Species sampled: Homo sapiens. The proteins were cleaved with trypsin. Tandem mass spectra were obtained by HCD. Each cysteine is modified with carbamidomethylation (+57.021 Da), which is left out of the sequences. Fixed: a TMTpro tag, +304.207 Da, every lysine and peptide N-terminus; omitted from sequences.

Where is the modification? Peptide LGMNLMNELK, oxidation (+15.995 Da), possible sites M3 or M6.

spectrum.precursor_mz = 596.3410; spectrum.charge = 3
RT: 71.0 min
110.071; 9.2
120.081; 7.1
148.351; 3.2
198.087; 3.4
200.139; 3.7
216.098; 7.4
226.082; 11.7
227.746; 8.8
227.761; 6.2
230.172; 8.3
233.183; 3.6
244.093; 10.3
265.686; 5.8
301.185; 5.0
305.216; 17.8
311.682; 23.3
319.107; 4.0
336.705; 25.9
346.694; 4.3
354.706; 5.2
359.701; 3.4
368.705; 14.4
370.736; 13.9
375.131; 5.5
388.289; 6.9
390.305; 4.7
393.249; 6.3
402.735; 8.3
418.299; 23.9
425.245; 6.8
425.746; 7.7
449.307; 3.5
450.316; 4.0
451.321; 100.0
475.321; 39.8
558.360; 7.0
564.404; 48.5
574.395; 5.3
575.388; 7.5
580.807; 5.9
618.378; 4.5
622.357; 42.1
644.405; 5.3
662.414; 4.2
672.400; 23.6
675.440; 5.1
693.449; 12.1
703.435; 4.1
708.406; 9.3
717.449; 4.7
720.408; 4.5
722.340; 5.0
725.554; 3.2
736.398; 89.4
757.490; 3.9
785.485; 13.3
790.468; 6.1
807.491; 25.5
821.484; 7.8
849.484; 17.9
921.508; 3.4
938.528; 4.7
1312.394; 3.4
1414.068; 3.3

The site is M3, that is, LGM(+15.99)NLMNELK. Take b(3) at 622.357, b(4) at 736.398 and b(5) at 849.484: this evidence fits M3 and not M6.

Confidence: 0.99
Matched peaks: y(1) = 451.321; y(2) = 564.404; y(3) = 693.449; y(4) = 807.491; y(5) = 938.528; b(1) = 418.299; b(2) = 475.321; b(3) = 622.357; b(4) = 736.398; b(5) = 849.484; y(3)-H2O = 675.440; y(4)-NH3 = 790.468; y(5)-NH3 = 921.508; b(3)-CH4SO = 558.360; b(4)-CH4SO = 672.400; b(5)-CH4SO = 785.485; a(1) = 390.305; a(4) = 708.406; a(5) = 821.484; internal NE-CO = 216.098; internal NE-H2O = 226.082; internal NE = 244.093; internal GM(+15.99)N = 319.107; internal MNE = 375.131; cleaved tag = 305.216